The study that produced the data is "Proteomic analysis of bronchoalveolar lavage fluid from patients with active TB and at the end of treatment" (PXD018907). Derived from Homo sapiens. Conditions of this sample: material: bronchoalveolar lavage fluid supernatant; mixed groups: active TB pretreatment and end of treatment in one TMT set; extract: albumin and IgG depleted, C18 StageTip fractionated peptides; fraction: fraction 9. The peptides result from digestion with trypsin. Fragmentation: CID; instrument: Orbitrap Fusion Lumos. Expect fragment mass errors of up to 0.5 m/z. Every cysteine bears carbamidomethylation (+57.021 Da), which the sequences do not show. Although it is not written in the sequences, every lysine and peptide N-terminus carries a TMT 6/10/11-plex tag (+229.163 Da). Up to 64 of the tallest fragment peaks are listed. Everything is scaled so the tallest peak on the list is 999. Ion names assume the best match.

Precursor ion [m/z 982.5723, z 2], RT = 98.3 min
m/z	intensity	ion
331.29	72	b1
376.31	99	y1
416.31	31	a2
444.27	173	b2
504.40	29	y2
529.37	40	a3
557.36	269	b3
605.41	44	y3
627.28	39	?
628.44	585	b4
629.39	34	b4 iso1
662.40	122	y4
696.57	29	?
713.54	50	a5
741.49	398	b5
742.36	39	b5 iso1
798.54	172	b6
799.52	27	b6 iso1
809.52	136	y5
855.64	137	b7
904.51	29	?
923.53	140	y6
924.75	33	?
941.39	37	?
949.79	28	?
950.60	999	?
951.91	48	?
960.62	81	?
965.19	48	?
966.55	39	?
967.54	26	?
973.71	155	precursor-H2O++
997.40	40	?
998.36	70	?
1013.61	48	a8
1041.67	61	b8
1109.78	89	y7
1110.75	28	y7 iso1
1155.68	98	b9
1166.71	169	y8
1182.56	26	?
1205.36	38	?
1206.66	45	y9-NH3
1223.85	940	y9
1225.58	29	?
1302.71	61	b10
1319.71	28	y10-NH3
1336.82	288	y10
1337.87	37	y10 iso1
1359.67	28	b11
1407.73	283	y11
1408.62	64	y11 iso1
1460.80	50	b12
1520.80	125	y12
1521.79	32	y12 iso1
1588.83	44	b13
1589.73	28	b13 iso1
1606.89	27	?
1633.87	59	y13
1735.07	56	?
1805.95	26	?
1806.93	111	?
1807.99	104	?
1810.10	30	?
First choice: TLLAIGGWNFGTQK
Certainty: 0.99
PTMs: only the fixed ones; Chemical formula: C86[13C]8H148N20[15N]2O23; Monoisotopic mass: 1963.1297 Da; Error: +0.2 ppm; Organism: Homo sapiens; Observed mass: 1963.130 Da; Order not fixed by the main ion series: none